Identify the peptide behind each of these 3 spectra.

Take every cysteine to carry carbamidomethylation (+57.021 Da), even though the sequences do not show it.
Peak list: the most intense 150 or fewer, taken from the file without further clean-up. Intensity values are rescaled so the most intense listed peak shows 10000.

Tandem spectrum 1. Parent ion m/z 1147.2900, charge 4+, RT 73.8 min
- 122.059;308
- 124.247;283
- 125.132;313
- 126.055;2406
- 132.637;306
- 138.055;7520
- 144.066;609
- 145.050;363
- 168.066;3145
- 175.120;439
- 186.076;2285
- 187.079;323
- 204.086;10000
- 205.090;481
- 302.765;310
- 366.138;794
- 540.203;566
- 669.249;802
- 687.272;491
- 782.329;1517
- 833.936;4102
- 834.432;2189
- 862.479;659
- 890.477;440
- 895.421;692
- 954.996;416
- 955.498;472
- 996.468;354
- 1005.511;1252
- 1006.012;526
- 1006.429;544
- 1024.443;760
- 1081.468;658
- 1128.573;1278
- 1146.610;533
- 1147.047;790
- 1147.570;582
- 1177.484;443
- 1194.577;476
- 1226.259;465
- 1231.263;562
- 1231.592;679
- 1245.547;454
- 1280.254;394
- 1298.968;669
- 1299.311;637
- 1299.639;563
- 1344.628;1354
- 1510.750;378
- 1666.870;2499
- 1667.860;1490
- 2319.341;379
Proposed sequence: ADTHDEILEGLNFN(HexNAc2Hex3)LTEIPEAQIHEGFQELLR as its M+2 isotope (very likely, 90%)
Chemical formula: C197H307N45O80
Observed mass: 4585.131 Da (M+2 peak)
Peak labels: 204.09 [HexNAc], 138.06 [HexNAc fragment], 833.94 [y14(2+)], 168.07 [HexNAc-2H2O], 1666.87 [y14], 186.08 [HexNAc-H2O], 834.43 [y14(2+)+i], 782.33 [b7], 1667.86 [y14+i], 1128.57 [y9], 1005.51 [y17(2+)], 669.25 [b6], 366.14 [HexHexNAc], 1024.44 [b9], 895.42 [b8], 1231.59 [Y0(3+)+i], 1298.97 [Y1(3+)], 862.48 [y7], 1081.47 [b10], 1299.31 [Y1(3+)+i], 144.07 [HexNAc fragment], 540.20 [b5], 1299.64 [Y1(3+)+2i], 1231.26 [Y0(3+)], 1006.43 [b9-H2O], 1006.01 [y17(2+)+i], 205.09 [HexNAc+i], 1194.58 [b11], 955.50 [y16(2+)+i], 890.48 [y15(2+)], 175.12 [y1], 955.00 [y16(2+)], 996.47 [a9], 187.08 [HexNAc-H2O+i]

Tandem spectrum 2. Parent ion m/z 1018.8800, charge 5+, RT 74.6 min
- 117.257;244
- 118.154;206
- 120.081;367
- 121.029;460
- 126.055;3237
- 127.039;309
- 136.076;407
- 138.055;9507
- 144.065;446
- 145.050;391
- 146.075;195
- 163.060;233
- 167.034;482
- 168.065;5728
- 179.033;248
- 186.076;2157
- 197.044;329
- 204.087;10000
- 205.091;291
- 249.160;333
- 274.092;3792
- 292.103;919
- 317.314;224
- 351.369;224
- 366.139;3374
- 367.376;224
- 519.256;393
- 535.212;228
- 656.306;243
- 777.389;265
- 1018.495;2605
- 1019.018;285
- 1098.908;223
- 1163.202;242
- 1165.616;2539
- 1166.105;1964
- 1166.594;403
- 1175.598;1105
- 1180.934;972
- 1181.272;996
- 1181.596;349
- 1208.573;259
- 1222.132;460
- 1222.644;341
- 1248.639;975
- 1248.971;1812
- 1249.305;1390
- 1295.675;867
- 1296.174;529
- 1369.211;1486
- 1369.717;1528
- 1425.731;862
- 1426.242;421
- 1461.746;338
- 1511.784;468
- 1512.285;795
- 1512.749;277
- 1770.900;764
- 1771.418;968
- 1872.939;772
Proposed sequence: YLGN(HexNAc3Hex4NeuAc1)ATAIFFLPDEGKLQHLENELTHDIITK as its M+1 isotope (very likely, 90%)
Chemical formula: C221H346N44O92
Observed mass: 5089.364 Da (M+1 peak)
Peak labels: 204.09 [HexNAc], 138.06 [HexNAc fragment], 168.07 [HexNAc-2H2O], 274.09 [NeuAc-H2O], 366.14 [HexHexNAc], 1165.62 [y20(2+)], 186.08 [HexNAc-H2O], 1248.97 [Y1(3+)+i], 1369.72 [y23(2+)+i], 1369.21 [y23(2+)], 1249.31 [Y1(3+)+2i], 1181.27 [Y0(3+)+i], 1248.64 [Y1(3+)], 1180.93 [Y0(3+)], 292.10 [NeuAc], 1295.68 [y22(2+)], 1425.73 [y12], 1512.29 [y26(2+)+i], 1770.90 [Y0(2+)], 1296.17 [y22(2+)+i], 1511.78 [y26(2+)], 1222.13 [y21(2+)], 144.07 [HexNAc fragment], 136.08 [imm Y], 519.26 [b5], 120.08 [imm F], 1222.64 [y21(2+)+i], 249.16 [a2], 205.09 [HexNAc+i], 777.39 [y20(3+)]

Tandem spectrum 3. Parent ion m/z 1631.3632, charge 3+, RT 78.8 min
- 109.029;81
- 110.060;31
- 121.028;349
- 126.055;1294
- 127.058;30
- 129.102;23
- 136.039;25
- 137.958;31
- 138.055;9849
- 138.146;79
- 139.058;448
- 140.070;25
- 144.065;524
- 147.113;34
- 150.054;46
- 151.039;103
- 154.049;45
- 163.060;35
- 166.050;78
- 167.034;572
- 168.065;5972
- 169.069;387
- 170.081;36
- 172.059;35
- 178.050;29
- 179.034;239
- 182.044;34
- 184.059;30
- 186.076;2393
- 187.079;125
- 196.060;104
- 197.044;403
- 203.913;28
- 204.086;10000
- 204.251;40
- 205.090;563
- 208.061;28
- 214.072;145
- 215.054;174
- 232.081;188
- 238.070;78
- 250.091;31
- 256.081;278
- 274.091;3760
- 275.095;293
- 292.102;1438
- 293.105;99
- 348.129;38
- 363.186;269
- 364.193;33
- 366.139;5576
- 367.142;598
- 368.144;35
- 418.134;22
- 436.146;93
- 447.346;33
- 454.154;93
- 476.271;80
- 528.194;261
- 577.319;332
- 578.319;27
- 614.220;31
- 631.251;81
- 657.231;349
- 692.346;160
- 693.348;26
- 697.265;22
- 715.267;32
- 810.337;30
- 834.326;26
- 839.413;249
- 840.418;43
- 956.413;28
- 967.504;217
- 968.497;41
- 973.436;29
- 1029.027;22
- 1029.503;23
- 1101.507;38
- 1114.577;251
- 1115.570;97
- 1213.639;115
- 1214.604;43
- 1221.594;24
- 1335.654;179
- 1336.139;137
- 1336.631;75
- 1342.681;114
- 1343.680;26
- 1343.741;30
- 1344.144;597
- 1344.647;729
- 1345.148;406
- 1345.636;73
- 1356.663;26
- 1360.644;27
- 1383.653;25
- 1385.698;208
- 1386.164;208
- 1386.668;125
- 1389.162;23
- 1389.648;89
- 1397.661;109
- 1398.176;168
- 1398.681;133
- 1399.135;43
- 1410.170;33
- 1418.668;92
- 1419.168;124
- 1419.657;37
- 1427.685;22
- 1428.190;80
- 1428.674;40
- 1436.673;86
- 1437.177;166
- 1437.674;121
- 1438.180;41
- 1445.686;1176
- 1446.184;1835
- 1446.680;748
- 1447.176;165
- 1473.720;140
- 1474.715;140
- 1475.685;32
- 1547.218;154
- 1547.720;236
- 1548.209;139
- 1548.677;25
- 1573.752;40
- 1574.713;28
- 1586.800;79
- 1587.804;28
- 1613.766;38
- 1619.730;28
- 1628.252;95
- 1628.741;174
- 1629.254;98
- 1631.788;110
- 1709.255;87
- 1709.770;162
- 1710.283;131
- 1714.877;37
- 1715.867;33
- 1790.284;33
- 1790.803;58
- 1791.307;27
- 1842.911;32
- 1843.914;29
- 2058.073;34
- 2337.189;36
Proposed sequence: LGACN(HexNAc4Hex5NeuAc2)DTLQQLMEVFKFDTISEK (very likely, 90%)
Chemical formula: C201H323N35O100S2
Observed mass: 4891.068 Da
Peak labels: 204.09 [HexNAc], 138.06 [HexNAc fragment], 168.07 [HexNAc-2H2O], 366.14 [HexHexNAc], 274.09 [NeuAc-H2O], 186.08 [HexNAc-H2O], 1446.18 [Y1(2+)+i], 292.10 [NeuAc], 1445.69 [Y1(2+)], 1446.68 [Y1(2+)+2i], 1344.65 [Y0(2+)+i], 367.14 [HexHexNAc+i], 1344.14 [Y0(2+)], 205.09 [HexNAc+i], 144.07 [HexNAc fragment], 139.06 [HexNAc fragment+i], 1345.15 [Y0(2+)+2i], 169.07 [HexNAc-2H2O+i], 657.23 [HexHexNAcNeuAc], 577.32 [y5], 275.10 [NeuAc-H2O+i], 363.19 [y3], 528.19 [Hex2HexNAc], 1114.58 [y9], 839.41 [y7], 1547.72 [Y2(2+)+i], 967.50 [y8], 1447.18 [Y1(2+)+3i], 692.35 [y6], 1547.22 [Y2(2+)], 1474.72 [y12+i], 1473.72 [y12], 1548.21 [Y2(2+)+2i], 187.08 [HexNAc-H2O+i], 1213.64 [y10], 1342.68 [y11], 293.11 [NeuAc+i], 1115.57 [y9+i], 840.42 [y7+i], 368.14 [HexHexNAc+2i], 364.19 [y3+i], 578.32 [y5+i], 693.35 [y6+i], 1343.68 [y11+i], 129.10 [y1-H2O]

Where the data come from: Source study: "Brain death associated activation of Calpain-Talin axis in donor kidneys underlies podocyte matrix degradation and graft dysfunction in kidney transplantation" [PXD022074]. organism=Homo sapiens. Protease used: trypsin. Mass spectrometer used: Q Exactive HF.